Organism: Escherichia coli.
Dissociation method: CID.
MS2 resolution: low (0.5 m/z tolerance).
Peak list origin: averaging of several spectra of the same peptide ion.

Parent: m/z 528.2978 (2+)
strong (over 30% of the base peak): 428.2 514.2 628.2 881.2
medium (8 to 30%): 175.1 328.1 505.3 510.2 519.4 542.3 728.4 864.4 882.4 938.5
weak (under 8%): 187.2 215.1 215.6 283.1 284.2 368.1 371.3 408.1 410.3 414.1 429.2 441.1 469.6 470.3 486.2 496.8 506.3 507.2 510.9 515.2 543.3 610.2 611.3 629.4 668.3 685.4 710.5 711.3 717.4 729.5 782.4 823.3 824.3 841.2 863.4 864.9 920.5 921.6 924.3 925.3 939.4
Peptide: TILWNGPVGV (99%)
Modified residues: none
Calculated monoisotopic mass: 1054.5811 Da
Bonds covered: 7 of 9
Protein match: Phosphoglycerate kinase (pgk, P0A799)
Position in protein: 303-312
Protein's organism: Escherichia coli
Fragment assignments:
y2	175.1
a2	187.2
b2	215.1
b3	328.1
y4	371.3
y5	428.2
y5 isotope	429.2
a4	486.2
b4	514.2
b4 isotope	515.2
precursor-H2O++	519.4
y6	542.3
y6 isotope	543.3
b5-H2O	610.2
b5	628.2
b6	685.4
y7-NH3	711.3
y7	728.4
y7 isotope	729.5
b8-H2O	863.4
b8-NH3	864.4
b8	881.2
b9	938.5
b9 isotope	939.4